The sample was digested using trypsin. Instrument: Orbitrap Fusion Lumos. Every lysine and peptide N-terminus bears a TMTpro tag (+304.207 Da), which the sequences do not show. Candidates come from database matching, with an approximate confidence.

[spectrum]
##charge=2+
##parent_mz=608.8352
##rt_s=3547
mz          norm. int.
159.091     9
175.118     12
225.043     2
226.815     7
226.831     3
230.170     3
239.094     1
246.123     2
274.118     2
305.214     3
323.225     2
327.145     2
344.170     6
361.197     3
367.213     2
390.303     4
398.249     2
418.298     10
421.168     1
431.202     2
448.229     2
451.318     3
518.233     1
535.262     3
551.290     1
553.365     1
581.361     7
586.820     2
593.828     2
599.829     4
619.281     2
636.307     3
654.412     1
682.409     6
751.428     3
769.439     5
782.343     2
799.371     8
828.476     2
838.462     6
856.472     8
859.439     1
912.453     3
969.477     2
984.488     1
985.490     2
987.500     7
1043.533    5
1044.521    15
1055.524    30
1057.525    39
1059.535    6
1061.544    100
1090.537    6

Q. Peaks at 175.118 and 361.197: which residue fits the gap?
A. A gap of 186.079 fits tryptophan (W), residue mass 186.079.

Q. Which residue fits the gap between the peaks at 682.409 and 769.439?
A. The interval measures 87.030 and matches serine (S), residue mass 87.032.

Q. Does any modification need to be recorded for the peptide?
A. No, nothing to report.

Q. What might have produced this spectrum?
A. LYTSSWR, secure, 99%

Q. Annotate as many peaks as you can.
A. 159.091 = imm W, 175.118 = y1, 305.214 = tag ion, 344.170 = y2-17, 361.197 = y2, 390.303 = a1, 418.298 = b1, 431.202 = y3-17, 448.229 = y3, 518.233 = y4-17, 535.262 = y4, 553.365 = a2, 581.361 = b2, 599.829 = p-18^2, 619.281 = y5-17, 636.307 = y5, 654.412 = a3, 682.409 = b3, 751.428 = b4-18, 769.439 = b4, 782.343 = y6-17, 799.371 = y6, 828.476 = a5, 838.462 = b5-18, 856.472 = b5

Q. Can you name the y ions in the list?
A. y1, y2, y3, y4, y5 and y6.

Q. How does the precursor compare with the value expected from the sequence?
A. That is an error of -1.2 ppm, since the calculated m/z is 608.8359.